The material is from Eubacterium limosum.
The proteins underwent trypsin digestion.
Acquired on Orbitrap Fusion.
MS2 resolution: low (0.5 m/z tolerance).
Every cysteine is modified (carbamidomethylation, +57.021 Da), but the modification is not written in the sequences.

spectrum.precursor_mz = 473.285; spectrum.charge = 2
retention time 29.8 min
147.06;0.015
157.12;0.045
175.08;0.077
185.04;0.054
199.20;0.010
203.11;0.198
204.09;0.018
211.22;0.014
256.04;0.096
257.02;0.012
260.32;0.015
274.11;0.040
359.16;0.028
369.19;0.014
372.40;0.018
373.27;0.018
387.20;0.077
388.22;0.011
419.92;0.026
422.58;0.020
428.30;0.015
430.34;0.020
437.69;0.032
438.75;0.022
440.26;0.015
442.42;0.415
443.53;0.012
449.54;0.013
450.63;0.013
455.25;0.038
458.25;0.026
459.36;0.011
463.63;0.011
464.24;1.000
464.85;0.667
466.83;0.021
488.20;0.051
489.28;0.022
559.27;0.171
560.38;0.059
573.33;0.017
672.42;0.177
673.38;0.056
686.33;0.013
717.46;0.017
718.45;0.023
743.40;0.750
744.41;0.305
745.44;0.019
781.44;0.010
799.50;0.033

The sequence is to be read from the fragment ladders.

Charge 2+ and m/z 473.285 put the neutral mass of the precursor at 944.555 Da.

With water plus a proton (19.018) as the starting point, the y ladder from the C-terminus reads:
y? 488.20: +469.18 = residues not identified by this step
y? 559.27: +71.07 = A
y? 672.42: +113.15 = L/I
y? 743.40: +70.98 = A
Spacing between the final y ion and MH+: 202.16 = maybe A + M, or D + S, or T + T; order not shown

b ladder from the N-terminus, baseline proton = 1.007:
b2 203.11: +202.10 = maybe A + M, or D + S, or T + T; order not shown
b3 274.11: +71.00 = A
b4 387.20: +113.09 = L/I
b5 458.25: +71.05 = A
b? 799.50: +341.25 = residues not identified by this step
Going from the last b ion to the whole peptide (MH+ minus water): 128.05 = K/Q

So far the sequence reads <gap 202.10>ALA<gap 341.25>(K/Q), with masses in place of the unread parts. Leu and Ile weigh the same, so both are written L.

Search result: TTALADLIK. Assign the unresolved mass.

The gap of 202.10 is TT, calculated 202.095.
The gap of 341.25 is DLI, calculated 341.195.
The whole peptide comes to 944.554 Da, against 944.555 measured.

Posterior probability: 0.99
Labelled peaks:
175.08	a2+
185.04	b2-H2O+
203.11	b2+
256.04	b3-H2O+
274.11	b3+
359.16	a4+
387.20	b4+
388.22	b4+ iso1
458.25	b5+
459.36	b5+ iso1
464.24	p-H2O++
488.20	y4+
489.28	y4+ iso1
559.27	y5+
560.38	y5+ iso1
672.42	y6+
673.38	y6+ iso1
743.40	y7+
744.41	y7+ iso1
799.50	b8+